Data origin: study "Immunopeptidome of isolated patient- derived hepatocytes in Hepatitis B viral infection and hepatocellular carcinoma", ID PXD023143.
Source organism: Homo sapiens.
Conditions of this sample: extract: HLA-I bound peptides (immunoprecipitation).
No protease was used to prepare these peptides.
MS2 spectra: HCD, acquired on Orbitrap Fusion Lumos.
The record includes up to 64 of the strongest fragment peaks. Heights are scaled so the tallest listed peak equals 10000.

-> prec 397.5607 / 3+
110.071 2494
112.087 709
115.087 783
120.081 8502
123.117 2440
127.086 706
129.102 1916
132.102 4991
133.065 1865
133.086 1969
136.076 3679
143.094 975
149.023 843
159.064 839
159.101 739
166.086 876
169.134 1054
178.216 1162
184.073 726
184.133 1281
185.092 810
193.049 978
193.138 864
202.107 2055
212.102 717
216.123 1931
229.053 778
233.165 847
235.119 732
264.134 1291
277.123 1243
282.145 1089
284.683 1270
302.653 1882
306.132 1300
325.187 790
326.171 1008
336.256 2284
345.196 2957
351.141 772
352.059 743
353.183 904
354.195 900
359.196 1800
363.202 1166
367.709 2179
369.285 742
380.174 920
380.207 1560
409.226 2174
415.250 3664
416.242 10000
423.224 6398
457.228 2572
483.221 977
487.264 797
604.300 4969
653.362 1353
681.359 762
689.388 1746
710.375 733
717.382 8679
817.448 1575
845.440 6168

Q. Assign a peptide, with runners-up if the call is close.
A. YRHFLQITL
Reliability: confident, 99%
Also possible: none found

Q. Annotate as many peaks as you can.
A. 110.071 -> imm H, 112.087 -> imm R-NH3, 120.081 -> imm F, 132.102 -> y1, 136.076 -> imm Y, 302.653 -> b4++, 359.196 -> b5++, 423.224 -> b6++, 457.228 -> b3, 604.300 -> b4, 689.388 -> a5, 717.382 -> b5, 817.448 -> a6, 845.440 -> b6

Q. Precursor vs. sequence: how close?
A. Compared with the calculated m/z (397.5609), the error amounts to -0.4 ppm.

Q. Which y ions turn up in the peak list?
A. y1.

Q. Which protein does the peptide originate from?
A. Emopamil-binding protein-like (EBPL, Q9BY08), residues 126 to 134.

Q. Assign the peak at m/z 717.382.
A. m/z 717.382 is labelled b5, which refers to the first 5 residues (YRHFL), charge 1+.